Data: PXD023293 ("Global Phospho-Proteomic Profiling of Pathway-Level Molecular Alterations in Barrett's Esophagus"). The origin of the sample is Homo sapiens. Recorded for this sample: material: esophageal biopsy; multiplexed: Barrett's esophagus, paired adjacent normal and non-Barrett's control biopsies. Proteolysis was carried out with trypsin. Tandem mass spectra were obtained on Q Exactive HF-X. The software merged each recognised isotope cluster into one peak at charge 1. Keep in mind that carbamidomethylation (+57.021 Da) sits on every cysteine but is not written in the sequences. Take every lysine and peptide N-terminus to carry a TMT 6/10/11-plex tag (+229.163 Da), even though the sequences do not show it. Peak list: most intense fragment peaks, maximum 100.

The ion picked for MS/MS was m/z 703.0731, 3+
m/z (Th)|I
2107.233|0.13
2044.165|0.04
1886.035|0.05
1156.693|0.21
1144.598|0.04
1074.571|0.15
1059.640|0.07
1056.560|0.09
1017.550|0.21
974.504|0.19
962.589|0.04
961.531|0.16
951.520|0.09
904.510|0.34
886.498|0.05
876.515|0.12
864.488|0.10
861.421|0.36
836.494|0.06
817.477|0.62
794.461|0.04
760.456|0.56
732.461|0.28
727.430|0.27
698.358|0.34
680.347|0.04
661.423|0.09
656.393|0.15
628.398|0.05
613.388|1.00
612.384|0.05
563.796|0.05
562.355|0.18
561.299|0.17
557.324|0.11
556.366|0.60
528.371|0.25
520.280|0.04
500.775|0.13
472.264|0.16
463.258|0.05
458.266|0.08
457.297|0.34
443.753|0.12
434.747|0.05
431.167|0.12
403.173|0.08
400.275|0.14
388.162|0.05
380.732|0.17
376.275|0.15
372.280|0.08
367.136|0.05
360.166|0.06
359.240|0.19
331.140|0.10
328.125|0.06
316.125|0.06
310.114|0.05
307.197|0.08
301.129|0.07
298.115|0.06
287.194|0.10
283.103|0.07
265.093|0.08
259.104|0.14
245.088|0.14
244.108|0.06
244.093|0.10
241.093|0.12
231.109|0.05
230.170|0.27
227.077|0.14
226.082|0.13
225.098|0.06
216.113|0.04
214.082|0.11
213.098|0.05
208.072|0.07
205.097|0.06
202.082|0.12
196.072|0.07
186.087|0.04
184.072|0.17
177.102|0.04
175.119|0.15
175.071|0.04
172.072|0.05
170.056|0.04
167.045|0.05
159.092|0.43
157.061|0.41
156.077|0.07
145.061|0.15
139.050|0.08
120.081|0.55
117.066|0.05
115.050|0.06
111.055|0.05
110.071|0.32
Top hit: AAGAGVAHSPPSTLVWK
P(correct): 95%
Calculated mass: 2106.1992 Da
Precursor mass error: -0.8 ppm
Intensity explained: 18%
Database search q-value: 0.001
Protein: Lamin-B2 (LMNB2, Q03252)
Protein positions: 533-549
Order not shown by the fragments: A1-G5, S12-L14
Explained peaks: 110.071 imm H, 159.092 imm W, 230.170 tag ion, 376.275 y1, 557.324 b5, 562.355 y2, 628.398 a6, 656.393 b6, 661.423 y3, 727.430 b7, 836.494 a8, 864.488 b8, 951.520 b9, 962.589 y6, 1059.640 y7, 1156.693 y8